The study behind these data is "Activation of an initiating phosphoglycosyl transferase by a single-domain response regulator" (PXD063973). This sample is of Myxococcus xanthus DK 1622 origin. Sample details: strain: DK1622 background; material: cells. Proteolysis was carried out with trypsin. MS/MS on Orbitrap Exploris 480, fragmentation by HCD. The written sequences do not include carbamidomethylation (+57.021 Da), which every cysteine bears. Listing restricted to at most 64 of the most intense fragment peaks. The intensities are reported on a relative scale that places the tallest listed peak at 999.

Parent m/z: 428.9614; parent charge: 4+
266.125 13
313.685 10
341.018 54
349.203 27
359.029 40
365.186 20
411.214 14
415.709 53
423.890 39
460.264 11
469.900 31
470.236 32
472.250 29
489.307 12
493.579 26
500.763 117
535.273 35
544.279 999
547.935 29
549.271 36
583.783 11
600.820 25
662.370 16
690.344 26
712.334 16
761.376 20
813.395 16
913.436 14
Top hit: AYAHESELDAHLQTK (0.85)
Chemical formula: C74H113N21O26
Calculated mass: 1711.8166 Da
Precursor mass error: -0.0 ppm
Explained intensity: 9%
Cleavages seen: 6 of 14
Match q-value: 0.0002
Protein's organism: Myxococcus xanthus
Observed mass: 1711.816 Da
Fragment ions: y12^3 13C = 470.24; y12^3 = 469.90; y14^3 = 547.94; y6^2 = 349.20; y13^3 = 493.58; y4 = 489.31; y5^2 = 313.69